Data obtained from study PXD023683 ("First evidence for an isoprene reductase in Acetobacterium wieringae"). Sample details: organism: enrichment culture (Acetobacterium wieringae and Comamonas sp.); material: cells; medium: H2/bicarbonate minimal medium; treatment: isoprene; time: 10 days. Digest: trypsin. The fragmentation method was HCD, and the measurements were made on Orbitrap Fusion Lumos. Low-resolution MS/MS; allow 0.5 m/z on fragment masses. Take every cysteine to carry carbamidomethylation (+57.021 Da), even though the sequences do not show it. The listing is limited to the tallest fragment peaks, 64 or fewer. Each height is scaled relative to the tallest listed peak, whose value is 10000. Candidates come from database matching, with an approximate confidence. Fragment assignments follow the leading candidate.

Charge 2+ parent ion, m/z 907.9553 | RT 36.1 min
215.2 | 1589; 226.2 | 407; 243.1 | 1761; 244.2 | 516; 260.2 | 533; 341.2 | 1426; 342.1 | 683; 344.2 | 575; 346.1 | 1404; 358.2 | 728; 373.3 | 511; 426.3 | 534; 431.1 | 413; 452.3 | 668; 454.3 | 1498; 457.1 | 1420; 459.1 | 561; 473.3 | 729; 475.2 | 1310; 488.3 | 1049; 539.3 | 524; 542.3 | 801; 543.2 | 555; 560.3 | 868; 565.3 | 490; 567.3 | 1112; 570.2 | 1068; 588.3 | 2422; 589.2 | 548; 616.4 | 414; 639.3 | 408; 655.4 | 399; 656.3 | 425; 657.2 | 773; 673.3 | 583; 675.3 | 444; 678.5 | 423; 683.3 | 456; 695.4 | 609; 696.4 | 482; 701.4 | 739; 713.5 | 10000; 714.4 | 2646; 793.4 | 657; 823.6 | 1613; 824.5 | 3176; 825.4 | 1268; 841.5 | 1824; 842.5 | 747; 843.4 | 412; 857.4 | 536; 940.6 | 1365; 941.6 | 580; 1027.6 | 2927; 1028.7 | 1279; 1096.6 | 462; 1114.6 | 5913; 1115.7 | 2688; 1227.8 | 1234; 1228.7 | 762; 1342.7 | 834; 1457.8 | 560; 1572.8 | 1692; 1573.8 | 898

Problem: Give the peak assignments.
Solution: 713.5 = y6; 1114.6 = y10; 824.5 = y7-NH3; 1027.6 = y9; 1115.7 = y10 isotope; 714.4 = y6 isotope; 588.3 = b5; 841.5 = y7; 243.1 = b2; 1572.8 = y14; 823.6 = y7-H2O; 215.2 = a2; 341.2 = b3-NH3; 940.6 = y8; 1028.7 = y9 isotope; 825.4 = y7-NH3 isotope; 1227.8 = y11; 570.2 = b5-H2O; 488.3 = y4; 1573.8 = y14 isotope; 560.3 = a5; 1342.7 = y12; 1228.7 = y11 isotope; 842.5 = y7 isotope; 701.4 = b6; 473.3 = b4; 358.2 = b3; 695.4 = y6-H2O; 673.3 = a6; 941.6 = y8 isotope; 1457.8 = y13; 589.2 = b5 isotope; 857.4 = b8-H2O; 260.2 = y2; 373.3 = y3; 1096.6 = y10-H2O; 683.3 = b6-H2O; 616.4 = y5

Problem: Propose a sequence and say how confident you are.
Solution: IEDDDLSSVQPQDLLK - very strong, 99%

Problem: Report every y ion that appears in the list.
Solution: y2, y3, y4, y5, y6, y7, y8, y9, y10, y11, y12, y13 and y14.